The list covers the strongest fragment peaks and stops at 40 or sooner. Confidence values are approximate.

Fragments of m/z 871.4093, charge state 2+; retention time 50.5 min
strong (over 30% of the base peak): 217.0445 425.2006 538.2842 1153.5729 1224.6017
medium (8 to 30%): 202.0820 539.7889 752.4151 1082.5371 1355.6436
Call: SNGQMAANTDTILYDK 99%
PTMs: none
Molecular formula: C72H116N20O28S
Mass error: +3.0 ppm
Species: Streptococcus mutans
Order not fixed by the main ion series: S1-N2, G3-Q4, N8-D10, T11-I12, Y14-K16
Assigned peaks:
b2 202.0820
y3 425.2006
y4 538.2842
y6 752.4151
y9 1082.5371
y10 1153.5729
y11 1224.6017
y12 1355.6436

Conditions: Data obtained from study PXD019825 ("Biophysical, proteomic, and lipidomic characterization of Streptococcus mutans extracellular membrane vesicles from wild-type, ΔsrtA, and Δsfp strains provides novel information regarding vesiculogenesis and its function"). The sample was prepared from Streptococcus mutans serotype C. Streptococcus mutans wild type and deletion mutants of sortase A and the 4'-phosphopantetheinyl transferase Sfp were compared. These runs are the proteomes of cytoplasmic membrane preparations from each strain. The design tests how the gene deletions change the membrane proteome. Sample conditions: material: cytoplasmic membrane; medium: Terleckyj defined medium; genotype: sfp deletion. The peptides come from proteins digested with trypsin. Data acquired on Q Exactive HF.